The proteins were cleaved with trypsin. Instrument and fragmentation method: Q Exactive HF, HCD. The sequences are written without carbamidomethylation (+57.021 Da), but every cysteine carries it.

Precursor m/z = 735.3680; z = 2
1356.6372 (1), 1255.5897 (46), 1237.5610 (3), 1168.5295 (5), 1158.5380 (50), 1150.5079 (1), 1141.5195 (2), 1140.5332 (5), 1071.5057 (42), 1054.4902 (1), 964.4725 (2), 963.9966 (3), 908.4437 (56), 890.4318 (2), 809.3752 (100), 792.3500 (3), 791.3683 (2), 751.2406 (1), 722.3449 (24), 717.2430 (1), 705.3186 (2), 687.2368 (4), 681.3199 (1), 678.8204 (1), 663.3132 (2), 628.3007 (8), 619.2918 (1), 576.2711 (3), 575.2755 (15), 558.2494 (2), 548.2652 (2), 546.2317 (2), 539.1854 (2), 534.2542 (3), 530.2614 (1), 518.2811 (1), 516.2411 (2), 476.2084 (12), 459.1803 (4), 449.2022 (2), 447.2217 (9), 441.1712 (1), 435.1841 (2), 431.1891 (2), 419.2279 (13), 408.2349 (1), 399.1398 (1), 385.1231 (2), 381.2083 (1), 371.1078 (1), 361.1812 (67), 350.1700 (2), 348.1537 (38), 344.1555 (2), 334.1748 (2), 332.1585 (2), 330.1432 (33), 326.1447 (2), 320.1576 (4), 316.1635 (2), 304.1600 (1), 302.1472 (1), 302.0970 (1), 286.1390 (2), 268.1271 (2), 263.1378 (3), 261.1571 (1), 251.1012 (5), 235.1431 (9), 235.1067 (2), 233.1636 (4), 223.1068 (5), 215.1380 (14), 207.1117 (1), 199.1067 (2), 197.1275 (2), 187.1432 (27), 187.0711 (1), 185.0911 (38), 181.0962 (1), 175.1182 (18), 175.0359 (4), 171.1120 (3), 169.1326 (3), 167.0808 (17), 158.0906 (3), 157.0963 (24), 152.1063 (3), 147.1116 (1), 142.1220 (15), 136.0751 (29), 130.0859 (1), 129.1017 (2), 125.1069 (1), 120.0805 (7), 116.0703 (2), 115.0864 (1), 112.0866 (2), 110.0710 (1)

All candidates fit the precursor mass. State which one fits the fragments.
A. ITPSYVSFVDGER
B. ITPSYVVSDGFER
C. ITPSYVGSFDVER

Answer: A
Count the b and y ions that match: 15 for A, 11 for B and 11 for C.

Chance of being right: 0.99
Interpreted peaks: 809.38 (y7) | 361.18 (y3) | 908.44 (y8) | 1158.54 (y10) | 1255.59 (y11) | 1071.51 (y9) | 348.15 (internal PSY) | 185.09 (internal PS) | 330.14 (internal PSY-H2O) | 136.08 (imm. Y) | 187.14 (a2) | 722.34 (y6) | 157.10 (internal PS-CO) | 175.12 (y1) | 167.08 (internal PS-H2O) | 575.28 (y5) | 215.14 (b2) | 476.21 (y4) | 235.14 (internal YV-CO) | 447.22 (internal PSYV) | 628.30 (y11 2+) | 120.08 (imm. F) | 223.11 (internal SY-CO) | 251.10 (internal SY) | 1140.53 (y10-H2O) | 459.18 (y4-NH3) | 534.25 (internal PSYVS) | 171.11 (internal TP-CO) | 263.14 (internal YV) | 792.35 (y7-NH3) | 158.09 (y1-NH3) | 199.11 (internal TP) | 350.17 (internal SYV) | 558.25 (y5-NH3) | 890.43 (y8-H2O) | 791.37 (y7-H2O) | 344.16 (y3-NH3) | 286.14 (internal TPS) | 268.13 (internal TPS-H2O) | 449.20 (internal TPSY) | 197.13 (b2-H2O) | 705.32 (y6-NH3) | 332.16 (internal SYV-H2O) | 1141.52 (y10-NH3) | 112.09 (imm. R-NH3) | 235.11 (internal SF) | 334.17 (internal VSF) | 316.16 (internal VSF-H2O) | 681.32 (internal PSYVSF) | 181.10 (internal TP-H2O) | 678.82 (y12 2+) | 302.10 (internal DGE) | 207.11 (internal SF-CO) | 619.29 (y11-H2O 2+) | 381.21 (b4-H2O) | 304.16 (y2) | 1356.64 (y12) | 187.07 (internal GE)